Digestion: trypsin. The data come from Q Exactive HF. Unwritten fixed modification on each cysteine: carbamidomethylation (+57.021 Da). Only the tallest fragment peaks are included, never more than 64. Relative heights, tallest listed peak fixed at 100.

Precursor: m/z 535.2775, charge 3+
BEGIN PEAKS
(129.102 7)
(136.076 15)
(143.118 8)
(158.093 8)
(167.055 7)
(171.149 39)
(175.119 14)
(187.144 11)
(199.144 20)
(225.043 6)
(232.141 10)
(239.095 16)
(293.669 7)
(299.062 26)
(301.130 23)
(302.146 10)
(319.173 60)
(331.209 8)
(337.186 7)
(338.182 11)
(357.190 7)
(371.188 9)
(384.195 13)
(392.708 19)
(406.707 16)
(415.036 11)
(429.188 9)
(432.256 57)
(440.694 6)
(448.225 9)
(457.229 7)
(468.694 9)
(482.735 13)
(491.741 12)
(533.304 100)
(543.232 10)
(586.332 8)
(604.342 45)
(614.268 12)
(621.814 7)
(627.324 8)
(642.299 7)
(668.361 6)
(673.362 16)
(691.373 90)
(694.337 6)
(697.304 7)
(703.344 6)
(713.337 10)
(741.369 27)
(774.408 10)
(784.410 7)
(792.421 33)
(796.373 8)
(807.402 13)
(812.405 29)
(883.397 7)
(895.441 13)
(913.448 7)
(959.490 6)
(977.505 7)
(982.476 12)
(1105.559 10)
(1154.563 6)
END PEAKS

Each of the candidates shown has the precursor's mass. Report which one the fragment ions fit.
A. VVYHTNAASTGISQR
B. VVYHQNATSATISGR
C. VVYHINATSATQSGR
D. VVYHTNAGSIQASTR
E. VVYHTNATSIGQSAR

B, i.e. VVYHQNATSATISGR.

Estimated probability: 0.99
Assigned peaks: {"y5+": 533.304, "y7+": 691.373, "y3+": 319.173, "y4+": 432.256, "y6+": 604.342, "a2+": 171.149, "y8+": 792.421, "b7+": 812.405, "b6+": 741.369, "internal YH": 301.130, "b2+": 199.144, "b7++": 406.707, "y7-H2O+": 673.362, "immonium Y": 136.076, "y1+": 175.119, "b8-H2O+": 895.441, "b9-H2O++": 491.741, "b9-H2O+": 982.476, "internal YHQN": 543.232, "y8-H2O+": 774.408, "y11+": 1105.559, "y2+": 232.141, "y3-NH3+": 302.146, "internal YHQ": 429.188, "b6++": 371.188, "b8-H2O++": 448.225, "y6-H2O+": 586.332, "y1-NH3+": 158.093, "b5+": 627.324, "y12++": 621.814, "b8+": 913.448, "y6-H2O++": 293.669, "y7-H2O++": 337.186, "a7+": 784.410, "y10+": 977.505, "b8++": 457.229, "y10-H2O+": 959.490, "y13++": 703.344, "b11-H2O+": 1154.563, "y13-H2O++": 694.337}